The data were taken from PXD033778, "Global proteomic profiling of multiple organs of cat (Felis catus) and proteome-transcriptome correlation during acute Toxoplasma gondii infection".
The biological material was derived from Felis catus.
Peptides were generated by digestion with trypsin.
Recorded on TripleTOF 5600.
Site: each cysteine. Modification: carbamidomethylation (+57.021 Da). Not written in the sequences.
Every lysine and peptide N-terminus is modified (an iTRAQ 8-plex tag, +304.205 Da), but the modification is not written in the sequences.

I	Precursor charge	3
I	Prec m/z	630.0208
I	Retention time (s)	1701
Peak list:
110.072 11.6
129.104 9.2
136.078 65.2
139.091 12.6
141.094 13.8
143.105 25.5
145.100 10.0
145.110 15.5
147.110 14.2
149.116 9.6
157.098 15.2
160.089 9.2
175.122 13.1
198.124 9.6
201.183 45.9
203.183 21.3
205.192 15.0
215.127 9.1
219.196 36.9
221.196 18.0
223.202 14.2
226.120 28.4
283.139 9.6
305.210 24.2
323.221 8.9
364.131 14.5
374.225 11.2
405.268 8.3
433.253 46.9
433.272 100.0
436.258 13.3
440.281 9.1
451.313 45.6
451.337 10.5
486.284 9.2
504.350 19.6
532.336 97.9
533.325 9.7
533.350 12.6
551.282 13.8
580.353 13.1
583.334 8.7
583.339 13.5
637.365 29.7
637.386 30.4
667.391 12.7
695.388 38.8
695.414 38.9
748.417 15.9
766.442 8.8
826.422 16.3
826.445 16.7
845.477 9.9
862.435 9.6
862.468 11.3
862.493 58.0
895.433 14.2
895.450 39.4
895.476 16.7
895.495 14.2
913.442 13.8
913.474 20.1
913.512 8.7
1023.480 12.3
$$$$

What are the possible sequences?
QVYMSLPQGEK
Confidence: 90%

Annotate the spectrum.
m/z 136.078: immonium Y
m/z 198.124: int PQ-CO
m/z 226.120: int PQ
m/z 283.139: int PQG
m/z 374.225: y_4-H2O++
m/z 405.268: a_1
m/z 433.272: b_1
m/z 451.313: y_1
m/z 504.350: a_2
m/z 532.336: b_2
m/z 580.353: y_2
m/z 637.386: y_3
m/z 695.414: b_3
m/z 748.417: y_4-NH3
m/z 826.445: b_4
m/z 845.477: y_5-NH3
m/z 862.493: y_5
m/z 895.476: b_5-H2O
m/z 913.474: b_5

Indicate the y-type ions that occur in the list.
y1, y2, y3 and y5.

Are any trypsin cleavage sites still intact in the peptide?
No missed sites.

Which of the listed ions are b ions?
b1, b2, b3, b4 and b5.

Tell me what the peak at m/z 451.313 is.
That peak, m/z 451.313, is y_1: the last residue (K), charge 1+.